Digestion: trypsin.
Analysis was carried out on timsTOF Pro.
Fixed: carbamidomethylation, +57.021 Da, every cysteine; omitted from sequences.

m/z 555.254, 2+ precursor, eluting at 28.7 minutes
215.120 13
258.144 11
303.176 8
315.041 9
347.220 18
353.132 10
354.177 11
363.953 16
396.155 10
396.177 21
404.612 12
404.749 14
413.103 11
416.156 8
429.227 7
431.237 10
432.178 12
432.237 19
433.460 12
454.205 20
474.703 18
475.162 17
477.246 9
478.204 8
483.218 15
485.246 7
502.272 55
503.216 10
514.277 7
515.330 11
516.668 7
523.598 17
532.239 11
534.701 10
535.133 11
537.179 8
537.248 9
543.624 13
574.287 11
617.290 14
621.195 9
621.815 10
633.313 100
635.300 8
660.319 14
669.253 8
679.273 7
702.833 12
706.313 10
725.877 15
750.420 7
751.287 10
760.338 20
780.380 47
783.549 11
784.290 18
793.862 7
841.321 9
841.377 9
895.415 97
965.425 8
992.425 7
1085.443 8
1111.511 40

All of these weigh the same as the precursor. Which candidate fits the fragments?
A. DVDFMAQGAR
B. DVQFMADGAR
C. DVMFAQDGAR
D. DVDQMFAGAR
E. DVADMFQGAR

A: DVDFMAQGAR.

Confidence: firm, 99%
Fragment assignments:
| m/z | ion |
|---|---|
| 303.176 | y3 |
| 431.237 | y4 |
| 485.246 | y5-17 |
| 502.272 | y5 |
| 633.313 | y6 |
| 679.273 | b6 |
| 780.380 | y7 |
| 895.415 | y8 |